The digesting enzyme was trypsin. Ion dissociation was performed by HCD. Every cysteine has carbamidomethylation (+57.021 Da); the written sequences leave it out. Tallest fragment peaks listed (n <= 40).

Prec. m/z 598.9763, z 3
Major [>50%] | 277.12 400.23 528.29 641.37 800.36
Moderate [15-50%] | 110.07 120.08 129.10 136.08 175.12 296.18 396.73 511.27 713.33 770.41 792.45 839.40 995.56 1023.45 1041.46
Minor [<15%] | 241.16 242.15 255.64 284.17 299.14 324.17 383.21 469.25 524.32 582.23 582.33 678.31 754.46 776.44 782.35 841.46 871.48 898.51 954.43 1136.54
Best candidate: [Delta:H(2)C(2)]-DYASHLSPGSIIQPQR (0.70)
Measured neutral mass: 1793.907 Da
Marked peaks: y3 (400.23); y5 (641.37); y4 (528.29); b7 (800.36); a2 (277.12); imm(Y) (136.08); b10-H2O (1023.45); imm(H) (110.07); b6 (713.33); y1 (175.12); b10 (1041.46); y4-NH3 (511.27); y9 (995.56); b9 (954.43); b7-H2O (782.35); y6 (754.46); y8 (898.51); b11-H2O (1136.54); y3-NH3 (383.21); b5-H2O (582.23); int IQ (242.15)